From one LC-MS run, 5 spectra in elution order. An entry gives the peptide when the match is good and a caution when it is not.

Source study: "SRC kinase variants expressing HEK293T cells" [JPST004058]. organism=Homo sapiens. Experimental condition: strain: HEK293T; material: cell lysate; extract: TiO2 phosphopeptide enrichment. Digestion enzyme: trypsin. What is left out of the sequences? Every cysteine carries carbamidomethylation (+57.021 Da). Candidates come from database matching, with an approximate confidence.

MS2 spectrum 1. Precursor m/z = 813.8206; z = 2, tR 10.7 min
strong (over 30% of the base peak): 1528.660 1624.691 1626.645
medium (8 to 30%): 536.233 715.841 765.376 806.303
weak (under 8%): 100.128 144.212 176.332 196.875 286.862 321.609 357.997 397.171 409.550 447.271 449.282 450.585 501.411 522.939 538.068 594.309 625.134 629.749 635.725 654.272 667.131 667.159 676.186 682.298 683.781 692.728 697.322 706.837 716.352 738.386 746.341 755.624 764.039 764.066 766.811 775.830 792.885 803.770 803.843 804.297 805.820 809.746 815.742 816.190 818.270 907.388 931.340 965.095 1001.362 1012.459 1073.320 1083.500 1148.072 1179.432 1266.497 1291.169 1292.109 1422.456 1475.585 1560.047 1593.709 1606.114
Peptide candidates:
- S(+79.97)SSVSSSAASS(+79.97)PERK - 65%
- S(+79.97)SSVSSSAAS(+79.97)SPERK - 15%
Assigned peaks (best match): y12-H3PO4^2 = 594.309 | b9-H3PO4 = 746.341 | y8-H2O = 907.388 | b10 = 931.340 | y9 = 1012.459 | precursor = 1626.645

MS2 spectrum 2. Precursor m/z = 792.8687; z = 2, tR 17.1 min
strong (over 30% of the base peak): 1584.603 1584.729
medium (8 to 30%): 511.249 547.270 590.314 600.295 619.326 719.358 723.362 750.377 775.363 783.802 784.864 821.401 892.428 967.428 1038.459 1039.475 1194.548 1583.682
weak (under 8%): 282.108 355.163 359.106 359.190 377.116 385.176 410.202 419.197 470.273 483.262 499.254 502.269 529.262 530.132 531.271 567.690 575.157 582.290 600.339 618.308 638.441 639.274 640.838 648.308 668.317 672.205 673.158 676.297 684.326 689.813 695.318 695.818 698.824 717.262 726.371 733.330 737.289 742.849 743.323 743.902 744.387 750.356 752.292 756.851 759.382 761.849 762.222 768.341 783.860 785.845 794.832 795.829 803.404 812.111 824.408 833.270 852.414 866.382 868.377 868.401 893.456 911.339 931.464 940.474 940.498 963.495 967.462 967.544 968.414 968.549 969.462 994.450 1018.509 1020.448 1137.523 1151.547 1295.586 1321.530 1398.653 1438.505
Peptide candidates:
- TSTTGVATTQS(+79.97)PTPR - 85%
- TSTTGVATT(+79.97)QSPTPR - 10%
Bonds covered: 8 of 14
Assigned peaks (best match): int(TTGV) = 359.190 | y4 = 470.273 | b6-H2O = 529.262 | b6 = 547.270 | a7 = 590.314 | b7-H2O = 600.295 | b7 = 618.308 | y12^2 = 648.308 | y13-H2O^2 = 689.813 | y13^2 = 698.824 | b8 = 719.358 | y14-H2O^2 = 733.330 | precursor-H2O^2 = 783.860 | y7 = 866.382 | y9-H3PO4 = 940.474 | y8 = 967.428 | y9-H2O = 1020.448 | y9 = 1038.459 | y10 = 1137.523 | y11 = 1194.548 | y12 = 1295.586 | precursor = 1584.729

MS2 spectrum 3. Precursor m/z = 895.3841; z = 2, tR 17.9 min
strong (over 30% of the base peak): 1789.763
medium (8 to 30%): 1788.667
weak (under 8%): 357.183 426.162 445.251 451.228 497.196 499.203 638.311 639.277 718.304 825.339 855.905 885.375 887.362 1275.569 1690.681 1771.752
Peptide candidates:
- (-17.03)-QSTGSAPQGPAY(+79.97)HGVNR - 60%
Assigned peaks: b5-H2O = 426.162 | y4 = 445.251 | b6-H2O = 497.196 | y6 = 825.339 | y11 = 1275.569 | precursor = 1789.763

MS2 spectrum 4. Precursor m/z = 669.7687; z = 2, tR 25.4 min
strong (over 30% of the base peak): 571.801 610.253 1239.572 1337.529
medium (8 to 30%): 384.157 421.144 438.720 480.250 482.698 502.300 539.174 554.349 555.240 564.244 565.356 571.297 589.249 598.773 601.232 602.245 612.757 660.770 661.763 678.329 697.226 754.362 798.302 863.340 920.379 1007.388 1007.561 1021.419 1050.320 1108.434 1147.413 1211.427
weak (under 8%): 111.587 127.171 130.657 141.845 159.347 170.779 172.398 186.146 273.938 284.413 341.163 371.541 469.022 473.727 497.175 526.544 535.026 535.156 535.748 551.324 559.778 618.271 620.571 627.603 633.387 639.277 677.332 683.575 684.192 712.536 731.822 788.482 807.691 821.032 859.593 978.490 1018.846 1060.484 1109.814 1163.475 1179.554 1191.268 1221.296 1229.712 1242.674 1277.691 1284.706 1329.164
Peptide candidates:
- TETSY(+79.97)LEMER - 85%
Bonds covered: 4 of 9
Assigned peaks: y4 = 564.244 | precursor-H2O^2 = 660.770 | y5 = 677.332 | y7 = 1007.388 | y8 = 1108.434

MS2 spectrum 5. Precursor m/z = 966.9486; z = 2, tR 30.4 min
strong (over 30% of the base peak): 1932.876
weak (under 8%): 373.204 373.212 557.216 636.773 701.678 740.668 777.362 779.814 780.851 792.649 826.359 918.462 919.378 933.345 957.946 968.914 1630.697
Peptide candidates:
- FRSPYDGNETLLS(+79.97)PEK - 25%
- FRS(+79.97)PYDGNETLLSPEK - 20%
- FRSPY(+79.97)DGNETLLSPEK - 10%
- FRSPYDGNET(+79.97)LLSPEK - 5%
Assigned peaks (best match): y3 = 373.204 | b13^2 = 780.851 | precursor-H2O^2 = 957.946 | precursor = 1932.876